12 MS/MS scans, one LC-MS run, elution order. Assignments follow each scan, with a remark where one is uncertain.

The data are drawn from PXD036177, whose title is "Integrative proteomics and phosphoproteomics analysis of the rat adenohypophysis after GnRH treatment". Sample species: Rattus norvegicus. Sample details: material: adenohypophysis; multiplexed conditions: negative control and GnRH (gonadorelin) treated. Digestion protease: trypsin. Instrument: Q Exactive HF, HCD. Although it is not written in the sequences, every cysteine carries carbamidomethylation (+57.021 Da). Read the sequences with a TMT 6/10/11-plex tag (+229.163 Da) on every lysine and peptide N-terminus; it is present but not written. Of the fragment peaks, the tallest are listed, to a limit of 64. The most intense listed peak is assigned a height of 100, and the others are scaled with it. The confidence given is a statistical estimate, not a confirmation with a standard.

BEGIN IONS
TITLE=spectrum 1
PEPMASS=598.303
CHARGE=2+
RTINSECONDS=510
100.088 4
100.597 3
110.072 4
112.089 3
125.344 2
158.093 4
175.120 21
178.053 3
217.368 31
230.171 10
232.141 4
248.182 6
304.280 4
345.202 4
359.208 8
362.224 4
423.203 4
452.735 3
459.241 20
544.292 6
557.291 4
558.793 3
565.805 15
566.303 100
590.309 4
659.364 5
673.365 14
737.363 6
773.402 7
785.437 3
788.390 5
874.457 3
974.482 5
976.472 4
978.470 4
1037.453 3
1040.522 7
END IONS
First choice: N(deam)NTVNTM(ox)R, 70%; NN(deam)TVNTM(ox)R, 25%
Explained peaks, taking the likeliest candidate: prec-CH4SO 2+ (566.303) | y1 (175.120) | b2 (459.241) | y6-CH4SO (673.365) | intact tag (230.171) | b5 (773.402) | y6 (737.363) | b4 (659.364) | y1-NH3 (158.093) | b1 (345.202) | y3 (423.203) | b6 (874.457) | imm R-NH3 (112.089)

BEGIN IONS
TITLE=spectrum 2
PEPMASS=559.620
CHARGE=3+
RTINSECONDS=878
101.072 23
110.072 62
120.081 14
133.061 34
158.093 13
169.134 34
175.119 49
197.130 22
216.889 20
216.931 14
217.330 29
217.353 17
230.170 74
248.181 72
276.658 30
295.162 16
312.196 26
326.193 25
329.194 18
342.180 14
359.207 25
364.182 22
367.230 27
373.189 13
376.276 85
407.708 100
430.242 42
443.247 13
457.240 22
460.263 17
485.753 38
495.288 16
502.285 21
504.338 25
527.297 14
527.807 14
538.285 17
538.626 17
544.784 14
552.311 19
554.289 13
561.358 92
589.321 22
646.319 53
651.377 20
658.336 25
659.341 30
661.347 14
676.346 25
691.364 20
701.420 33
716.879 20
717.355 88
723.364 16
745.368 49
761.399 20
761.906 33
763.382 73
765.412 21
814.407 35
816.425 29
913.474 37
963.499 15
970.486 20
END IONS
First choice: NSASSSPVASEAPSR picked at isotope +1, 99%
Bond coverage: 10 of 14
Stretches of unproven order: N1-A3, S10-E11, P13-S14
Explained peaks: y7 (717.355) | intact tag (230.170) | b6 (763.382) | y6 (646.319) | b6-H2O (745.368) | y1 (175.119) | y4 (430.242) | y9 (913.474) | b5-H2O 13C (659.341) | y8 (816.425) | y3 (359.207) | b5 (676.346) | b5-H2O (658.336) | y9 2+ (457.240) | b4 (589.321) | b3 (502.285) | y3-NH3 (342.180) | y1-NH3 (158.093)

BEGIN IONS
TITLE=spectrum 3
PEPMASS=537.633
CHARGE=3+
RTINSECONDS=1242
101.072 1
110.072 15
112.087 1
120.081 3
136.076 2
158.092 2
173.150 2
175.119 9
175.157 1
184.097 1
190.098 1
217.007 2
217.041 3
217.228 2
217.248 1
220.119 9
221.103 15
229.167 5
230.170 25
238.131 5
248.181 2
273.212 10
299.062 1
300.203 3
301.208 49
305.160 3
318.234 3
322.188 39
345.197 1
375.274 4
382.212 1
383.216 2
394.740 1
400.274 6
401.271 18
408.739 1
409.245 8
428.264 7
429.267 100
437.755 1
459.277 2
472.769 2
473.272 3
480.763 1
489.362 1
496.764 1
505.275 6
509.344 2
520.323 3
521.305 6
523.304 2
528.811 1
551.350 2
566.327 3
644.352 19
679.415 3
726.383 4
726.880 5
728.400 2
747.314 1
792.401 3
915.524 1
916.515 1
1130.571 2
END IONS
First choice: DKDGAQVDFR picked at isotope +2, 99%
Bond coverage: 6 of 9
Stretches of unproven order: K2-D3, Q6-D8
Explained peaks: y2 (322.188) | intact tag (230.170) | b8 2+ (644.352) | y1 (175.119) | b3 2+ (409.245) | imm F (120.081) | y2-NH3 (305.160) | y7 (792.401) | b5 2+ (473.272) | y1-NH3 (158.092) | b1 (345.197) | b4 2+ (437.755) | imm R-NH3 (112.087) | imm Q (101.072)

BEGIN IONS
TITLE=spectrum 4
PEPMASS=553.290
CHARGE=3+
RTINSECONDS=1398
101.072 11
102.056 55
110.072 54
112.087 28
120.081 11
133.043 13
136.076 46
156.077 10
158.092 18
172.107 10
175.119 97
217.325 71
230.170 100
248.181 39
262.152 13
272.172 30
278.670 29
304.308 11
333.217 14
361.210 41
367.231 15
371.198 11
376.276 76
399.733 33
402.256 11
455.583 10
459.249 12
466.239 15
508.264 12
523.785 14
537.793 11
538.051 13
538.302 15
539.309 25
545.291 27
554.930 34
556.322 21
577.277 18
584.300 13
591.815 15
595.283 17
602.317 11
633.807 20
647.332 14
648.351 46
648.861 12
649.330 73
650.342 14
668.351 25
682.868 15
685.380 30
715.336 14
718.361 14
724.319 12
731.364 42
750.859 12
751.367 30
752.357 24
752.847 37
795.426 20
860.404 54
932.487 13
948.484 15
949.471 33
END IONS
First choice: MPGSEEIEAGRPR, 99%
Bond coverage: 8 of 12
Stretches of unproven order: P2-S4, A9-R11
Explained peaks: intact tag (230.170) | y1 (175.119) | y12 2+ (649.330) | imm E (102.056) | b6 (860.404) | b5 (731.364) | b1 (361.210) | y7 2+ (399.733) | y6 (685.380) | y2 (272.172) | y5 2+ (278.670) | imm R-NH3 (112.087) | y6-NH3 (668.351) | y5-NH3 (539.309) | y1-NH3 (158.092) | a1 (333.217) | b4 (602.317)

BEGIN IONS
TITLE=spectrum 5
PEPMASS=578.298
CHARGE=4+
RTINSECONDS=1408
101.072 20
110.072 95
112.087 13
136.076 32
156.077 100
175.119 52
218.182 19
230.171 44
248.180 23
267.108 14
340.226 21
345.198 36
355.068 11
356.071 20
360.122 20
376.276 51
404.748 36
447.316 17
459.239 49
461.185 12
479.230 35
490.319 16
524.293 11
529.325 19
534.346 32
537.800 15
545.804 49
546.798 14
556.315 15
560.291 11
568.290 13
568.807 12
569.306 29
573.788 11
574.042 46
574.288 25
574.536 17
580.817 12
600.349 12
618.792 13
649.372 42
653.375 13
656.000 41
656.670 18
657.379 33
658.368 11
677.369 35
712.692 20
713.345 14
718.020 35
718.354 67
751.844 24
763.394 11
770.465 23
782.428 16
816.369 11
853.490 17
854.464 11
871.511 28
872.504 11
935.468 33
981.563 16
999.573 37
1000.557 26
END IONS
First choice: DLAQYDAAHHEEFKR plus a sodium ion in place of a proton (+21.982 Da), site not determined, 90%
Explained peaks: imm H (110.072) | y1 (175.119) | prec-NH3 4+ (574.042) | intact tag (230.171) | y14 3+ (656.000) | b1 (345.198) | y4 2+ (404.748) | y9 2+ (677.369) | b4 (657.379) | imm Y (136.076) | prec-NH3 4+ 13C (574.288) | b11 2+ (751.844) | y3 2+ (340.226) | imm Q (101.072) | b14 3+ (712.692) | b3 (529.325) | prec-NH3 4+ 13C2 (574.536) | y6 2+ (537.800) | imm R-NH3 (112.087) | b9 2+ (618.792) | prec-H2O 4+ (573.788) | b12 2+ (816.369)

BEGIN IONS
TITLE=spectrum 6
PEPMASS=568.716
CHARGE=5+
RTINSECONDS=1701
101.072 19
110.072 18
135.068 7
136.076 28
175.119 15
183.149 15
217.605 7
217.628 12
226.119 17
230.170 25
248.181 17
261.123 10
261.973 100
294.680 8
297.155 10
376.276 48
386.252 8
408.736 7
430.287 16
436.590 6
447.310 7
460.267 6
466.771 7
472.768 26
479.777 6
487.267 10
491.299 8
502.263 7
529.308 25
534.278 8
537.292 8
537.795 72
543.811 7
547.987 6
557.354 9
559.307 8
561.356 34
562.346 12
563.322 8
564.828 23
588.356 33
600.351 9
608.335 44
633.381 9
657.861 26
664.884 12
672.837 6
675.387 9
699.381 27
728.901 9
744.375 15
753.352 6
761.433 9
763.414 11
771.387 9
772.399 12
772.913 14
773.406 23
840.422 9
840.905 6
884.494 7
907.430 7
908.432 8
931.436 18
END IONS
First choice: KEESPGELQSVSPQPAQPDK picked at isotope +1, 90%
Bond coverage: 9 of 19
Stretches of unproven order: K1-S4, P5-G6, S10-Q14, P15-Q17
Explained peaks: y1 (376.276) | b7 2+ (608.335) | y3 (588.356) | y4-NH3 (699.381) | intact tag (230.170) | imm Q (101.072) | b8 2+ (664.884) | b10-H2O 2+ (763.414) | QPA internal (297.155) | b9 2+ (728.901) | y2 (491.299) | y3 2+ (294.680) | y6 (884.494) | b4 2+ (466.771) | b6 2+ (543.811)

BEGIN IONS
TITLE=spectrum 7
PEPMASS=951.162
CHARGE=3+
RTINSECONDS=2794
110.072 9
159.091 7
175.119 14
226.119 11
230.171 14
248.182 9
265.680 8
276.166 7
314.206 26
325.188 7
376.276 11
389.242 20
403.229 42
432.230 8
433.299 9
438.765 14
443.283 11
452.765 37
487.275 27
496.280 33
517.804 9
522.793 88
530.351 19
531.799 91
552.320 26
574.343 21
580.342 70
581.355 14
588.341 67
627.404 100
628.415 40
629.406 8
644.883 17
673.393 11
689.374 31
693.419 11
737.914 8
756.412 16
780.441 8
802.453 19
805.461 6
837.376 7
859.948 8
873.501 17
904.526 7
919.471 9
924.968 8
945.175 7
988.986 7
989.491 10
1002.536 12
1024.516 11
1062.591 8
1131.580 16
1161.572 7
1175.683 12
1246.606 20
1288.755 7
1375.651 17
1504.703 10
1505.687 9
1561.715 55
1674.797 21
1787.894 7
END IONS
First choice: SDPVQYNQSSLSEIEDSLPPGK picked at isotope +3, 90%
Bond coverage: 8 of 21
Stretches of unproven order: S1-D2, P3-Q5, N7-Q8, S9-L18
Explained peaks: y4 (627.404) | y4 2+ (314.206) | y3 (530.351) | b5 (756.412) | intact tag (230.171) | y1 (376.276) | y2 (433.299) | b6 (919.471) | b2 (432.230) | y3 2+ (265.680) | b8 (1161.572)

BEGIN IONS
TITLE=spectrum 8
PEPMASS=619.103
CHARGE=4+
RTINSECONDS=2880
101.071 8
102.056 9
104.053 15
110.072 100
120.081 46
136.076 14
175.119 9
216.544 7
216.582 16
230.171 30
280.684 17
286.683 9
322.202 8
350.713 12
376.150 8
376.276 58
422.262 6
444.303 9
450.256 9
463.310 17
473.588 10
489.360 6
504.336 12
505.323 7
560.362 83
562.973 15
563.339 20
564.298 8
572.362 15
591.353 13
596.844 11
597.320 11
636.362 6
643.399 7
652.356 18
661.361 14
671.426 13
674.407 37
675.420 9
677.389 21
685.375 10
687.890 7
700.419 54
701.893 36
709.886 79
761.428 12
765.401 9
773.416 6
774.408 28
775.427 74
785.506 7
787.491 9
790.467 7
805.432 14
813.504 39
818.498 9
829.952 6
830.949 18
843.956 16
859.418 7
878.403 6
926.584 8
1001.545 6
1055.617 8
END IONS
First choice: TLQAGLLEPEVFHLNPSK with a sodium ion in place of a proton (+21.982 Da); the site is not settled, 90%
Explained peaks: imm H (110.072) | y3 (560.362) | y10 2+ (709.886) | y1 (376.276) | b5 (700.419) | imm F (120.081) | b6 (813.504) | y4 (674.407) | intact tag (230.171) | y11 2+ (774.408) | y12 2+ (830.949) | y9-H2O 2+ (652.356) | y2 (463.310) | y3 2+ (280.684) | b13 2+ (843.956) | b3 (572.362) | y9 2+ (661.361) | y10 3+ (473.588) | y11-H2O 2+ (765.401) | y5 (787.491) | imm E (102.056) | b2 (444.303) | b7 (926.584) | imm Q (101.071) | a6 (785.506) | b4 (643.399)

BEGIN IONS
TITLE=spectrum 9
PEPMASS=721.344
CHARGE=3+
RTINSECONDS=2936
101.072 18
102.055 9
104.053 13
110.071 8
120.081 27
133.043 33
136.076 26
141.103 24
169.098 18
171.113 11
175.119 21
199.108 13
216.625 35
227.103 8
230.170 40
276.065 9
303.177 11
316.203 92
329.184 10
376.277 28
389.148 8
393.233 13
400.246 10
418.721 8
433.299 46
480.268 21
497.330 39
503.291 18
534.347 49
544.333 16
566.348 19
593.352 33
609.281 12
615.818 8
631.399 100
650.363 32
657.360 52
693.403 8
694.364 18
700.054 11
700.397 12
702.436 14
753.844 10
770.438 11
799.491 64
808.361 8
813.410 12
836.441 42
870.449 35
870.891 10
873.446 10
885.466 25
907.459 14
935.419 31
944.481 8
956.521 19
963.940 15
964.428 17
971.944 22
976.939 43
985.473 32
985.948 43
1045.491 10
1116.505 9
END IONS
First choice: GPLCIDCMDGYFSLQR picked at isotope +1, 99%
Bond coverage: 12 of 15
Stretches of unproven order: G1-L3, S13-L14
Explained peaks: b4 (657.360) | intact tag (230.170) | b3 (497.330) | y7 (870.449) | imm C(cam) (133.043) | y5 (650.363) | y8 (985.473) | imm F (120.081) | imm Y (136.076) | b6 (885.466) | y1 (175.119) | y4 (503.291) | imm Q (101.072) | imm M (104.053) | y6 (813.410) | b5 (770.438) | y2 (303.177) | SLQ internal (329.184) | b7 (1045.491) | y9 (1116.505) | CID internal (389.148)

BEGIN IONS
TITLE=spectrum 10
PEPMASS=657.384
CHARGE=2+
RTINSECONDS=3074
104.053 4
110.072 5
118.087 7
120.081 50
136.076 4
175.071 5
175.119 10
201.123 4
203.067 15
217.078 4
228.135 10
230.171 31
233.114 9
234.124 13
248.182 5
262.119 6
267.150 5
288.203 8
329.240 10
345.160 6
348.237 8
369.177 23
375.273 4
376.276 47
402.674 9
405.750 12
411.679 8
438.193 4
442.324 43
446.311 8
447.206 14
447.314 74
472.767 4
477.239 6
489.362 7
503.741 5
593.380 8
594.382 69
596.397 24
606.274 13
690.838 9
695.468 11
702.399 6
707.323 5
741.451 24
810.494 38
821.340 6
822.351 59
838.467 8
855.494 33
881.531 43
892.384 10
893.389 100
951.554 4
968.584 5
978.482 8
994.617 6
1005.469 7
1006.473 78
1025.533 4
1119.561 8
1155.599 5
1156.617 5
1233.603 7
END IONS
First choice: VLPGVDALSN(deam)V, 98%
Bond coverage: 9 of 10
Stretches of unproven order: P3-G4
Explained peaks: b2 (442.324) | b7 (881.531) | b6 (810.494) | intact tag (230.171) | b4 (596.397) | b5 (695.468) | b1 (329.240) | y2 (233.114) | y1 (118.087) | b8 (994.617)

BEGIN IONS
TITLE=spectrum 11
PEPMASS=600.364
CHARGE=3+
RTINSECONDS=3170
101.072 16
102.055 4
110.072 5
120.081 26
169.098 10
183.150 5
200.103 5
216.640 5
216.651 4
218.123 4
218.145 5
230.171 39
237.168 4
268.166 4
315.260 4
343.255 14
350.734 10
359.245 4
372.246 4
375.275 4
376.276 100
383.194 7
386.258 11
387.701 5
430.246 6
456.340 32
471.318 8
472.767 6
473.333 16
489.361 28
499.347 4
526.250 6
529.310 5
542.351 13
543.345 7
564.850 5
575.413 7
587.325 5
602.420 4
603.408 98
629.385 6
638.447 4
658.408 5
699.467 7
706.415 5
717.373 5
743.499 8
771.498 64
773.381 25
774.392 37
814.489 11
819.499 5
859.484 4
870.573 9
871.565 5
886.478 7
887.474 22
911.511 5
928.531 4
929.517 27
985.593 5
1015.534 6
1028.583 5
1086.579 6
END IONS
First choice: LLFPAVDDN(-nh3)LLK, 70%
Explained peaks: y1 (376.276) | b3 (603.408) | b5 (771.498) | intact tag (230.171) | b2 (456.340) | y2 (489.361) | y6 (929.517) | imm F (120.081) | b1 (343.255) | y5 (814.489) | PA internal (169.098) | b6 (870.573) | a5 (743.499) | a3 (575.413) | y4 (699.467) | PAVD internal (383.194) | y6-H2O (911.511) | b7 (985.593) | y7 (1028.583) | PAV internal (268.166) | a1 (315.260)

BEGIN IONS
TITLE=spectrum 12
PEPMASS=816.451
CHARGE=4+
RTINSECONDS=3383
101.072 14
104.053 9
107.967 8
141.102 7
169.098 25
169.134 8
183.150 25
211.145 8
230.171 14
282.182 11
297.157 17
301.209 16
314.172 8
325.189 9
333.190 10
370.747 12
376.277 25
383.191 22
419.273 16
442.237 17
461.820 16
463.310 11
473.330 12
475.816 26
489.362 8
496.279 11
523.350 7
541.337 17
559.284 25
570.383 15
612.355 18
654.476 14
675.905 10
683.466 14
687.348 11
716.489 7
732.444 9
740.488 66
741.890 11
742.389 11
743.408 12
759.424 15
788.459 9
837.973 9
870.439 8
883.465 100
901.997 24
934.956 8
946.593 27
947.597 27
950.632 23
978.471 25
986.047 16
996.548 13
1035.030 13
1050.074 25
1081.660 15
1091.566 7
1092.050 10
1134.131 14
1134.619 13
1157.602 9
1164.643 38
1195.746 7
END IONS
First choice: unknown